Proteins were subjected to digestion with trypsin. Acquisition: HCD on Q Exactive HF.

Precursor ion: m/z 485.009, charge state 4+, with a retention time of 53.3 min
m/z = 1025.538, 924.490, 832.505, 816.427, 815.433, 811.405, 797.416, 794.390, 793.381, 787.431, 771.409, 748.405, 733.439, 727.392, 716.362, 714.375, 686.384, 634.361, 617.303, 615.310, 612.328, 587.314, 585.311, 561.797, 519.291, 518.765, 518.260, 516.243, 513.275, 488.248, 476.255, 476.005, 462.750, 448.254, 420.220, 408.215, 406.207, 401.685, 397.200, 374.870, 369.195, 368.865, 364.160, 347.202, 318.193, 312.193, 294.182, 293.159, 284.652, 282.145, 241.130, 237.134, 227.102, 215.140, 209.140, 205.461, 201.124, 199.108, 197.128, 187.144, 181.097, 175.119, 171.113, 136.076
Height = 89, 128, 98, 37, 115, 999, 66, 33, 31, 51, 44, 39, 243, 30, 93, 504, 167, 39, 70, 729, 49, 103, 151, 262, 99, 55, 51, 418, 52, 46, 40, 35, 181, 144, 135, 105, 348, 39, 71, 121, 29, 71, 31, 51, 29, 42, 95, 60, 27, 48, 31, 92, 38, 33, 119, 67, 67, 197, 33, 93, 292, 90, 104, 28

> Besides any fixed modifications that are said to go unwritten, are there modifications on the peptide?
The answer is no.

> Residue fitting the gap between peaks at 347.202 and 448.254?
They sit 101.052 apart, and that matches threonine (T) (residue mass 101.048).

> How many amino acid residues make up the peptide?
A total of 17 residues.

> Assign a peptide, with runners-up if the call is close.
TREEVVTPTLPEHTATR
Confidence: 99%

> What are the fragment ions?
171.113 = int TP-CO, 175.119 = y1, 181.097 = int TP-H2O, 187.144 = int TL-CO, 197.128 = int TL-H2O, 199.108 = int TP, 201.124 = int VT, 215.140 = int TL, 227.102 = int PE, 241.130 = b2-NH3, 293.159 = y5^2, 294.182 = int PTL-H2O, 312.193 = int PTL, 347.202 = y3, 364.160 = int PEH, 369.195 = b3-H2O, 374.870 = y10^3, 397.200 = y7-H2O^2, 406.207 = y7^2, 408.215 = b7^2, 448.254 = y4, 462.750 = y8^2, 488.248 = a4, 513.275 = y9^2, 516.243 = b4, 561.797 = y10^2, 585.311 = y5, 587.314 = a5, 612.328 = b11^2, 615.310 = b5, 686.384 = a6, 714.375 = b6, 787.431 = a7, 794.390 = y7-NH3, 797.416 = b7-H2O, 811.405 = y7, 815.433 = b7, 924.490 = y8, 1025.538 = y9

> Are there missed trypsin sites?
1 in total, after R2.

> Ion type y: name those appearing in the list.
y1, y3, y4, y5, y7, y8, y9 and y10.

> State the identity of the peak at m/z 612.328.
Peak at m/z 612.328, assigned b11^2: the first 11 residues (TREEVVTPTLP), charge 2+.